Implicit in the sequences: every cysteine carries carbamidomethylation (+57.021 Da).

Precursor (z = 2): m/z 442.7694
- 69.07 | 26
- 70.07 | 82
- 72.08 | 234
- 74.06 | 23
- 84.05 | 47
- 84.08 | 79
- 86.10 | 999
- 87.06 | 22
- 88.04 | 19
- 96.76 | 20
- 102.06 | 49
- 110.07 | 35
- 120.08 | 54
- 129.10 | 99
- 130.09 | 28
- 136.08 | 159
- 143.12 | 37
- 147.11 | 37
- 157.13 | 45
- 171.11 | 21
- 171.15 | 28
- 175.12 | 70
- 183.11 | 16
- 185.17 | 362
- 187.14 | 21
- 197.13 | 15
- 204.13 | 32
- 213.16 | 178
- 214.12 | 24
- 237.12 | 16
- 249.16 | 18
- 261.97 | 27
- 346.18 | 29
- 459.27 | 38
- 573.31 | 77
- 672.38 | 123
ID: IVVNLNGR
Posterior probability: 0.99
Mods: none | Theoretical neutral mass: 883.5240 Da | Matched intensity: 68% | Protein match: 40S ribosomal protein S15a (TRIADDRAFT_36840, B3SDQ2) | Observed mass: 883.524 Da | Order not fixed by the main ion series: I1-V2, N6-G7
Peak assignments: 72.08 (immonium V) | 86.10 (immonium L/I) | 87.06 (immonium N) | 175.12 (y1) | 185.17 (a2) | 213.16 (b2) | 214.12 (internal-VN) | 346.18 (y3) | 459.27 (y4) | 573.31 (y5) | 672.38 (y6)

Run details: Sample source (organism): Trichoplax sp. H2. Experimental condition: material: whole animals. The enzyme used for digestion was trypsin. The instrument was Q Exactive, and the fragmentation method was HCD.